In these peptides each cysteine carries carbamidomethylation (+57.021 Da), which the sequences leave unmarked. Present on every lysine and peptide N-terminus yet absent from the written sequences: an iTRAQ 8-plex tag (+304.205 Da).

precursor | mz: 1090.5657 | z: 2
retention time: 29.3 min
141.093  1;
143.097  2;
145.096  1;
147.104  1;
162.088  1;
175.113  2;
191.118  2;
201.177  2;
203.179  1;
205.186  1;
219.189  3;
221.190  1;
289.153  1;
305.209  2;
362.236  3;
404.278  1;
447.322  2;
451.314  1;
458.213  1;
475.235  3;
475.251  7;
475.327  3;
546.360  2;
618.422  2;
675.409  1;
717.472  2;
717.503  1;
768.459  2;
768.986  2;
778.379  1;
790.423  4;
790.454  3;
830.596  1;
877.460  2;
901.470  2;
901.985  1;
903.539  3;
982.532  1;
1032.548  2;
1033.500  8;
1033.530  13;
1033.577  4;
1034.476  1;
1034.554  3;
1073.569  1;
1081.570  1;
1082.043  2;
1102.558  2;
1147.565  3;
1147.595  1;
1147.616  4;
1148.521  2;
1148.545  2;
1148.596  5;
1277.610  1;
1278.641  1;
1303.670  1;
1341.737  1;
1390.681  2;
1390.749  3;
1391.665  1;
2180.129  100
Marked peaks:
| m/z | ion |
|---|---|
| 475.235 | y_3 |
| 1033.500 | y_9 |
| 1148.521 | y_10 |
| 1390.681 | y_12 |
| 362.236 | b_1 |
| 475.327 | b_2 |
| 546.360 | b_3 |
| 675.409 | b_4 |
| 790.423 | b_5 |
| 1032.548 | b_7 |
| 1147.565 | b_8 |
| 1303.670 | b_10 |
| 458.213 | y_3-NH3 |
| 447.322 | a_2 |
| 1082.043 | precursor-NH3++ |
Possible identities:
- GLAEDIEN[Deamidated]GVVSTDWNR | 0.98
Molecular formula: C86[13C]7H146N25[15N]O34 | Calculated mass: 2179.0700 Da | Backbone bonds with an ion: 9 of 16 | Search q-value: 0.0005 | Protein match: SNU114 homolog (Ahy_A01g001309, A0A445EN56) | Species: Arachis hypogaea

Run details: The sample was taken from Arachis hypogaea. Proteolytic enzyme: trypsin. Acquired on TripleTOF 5600.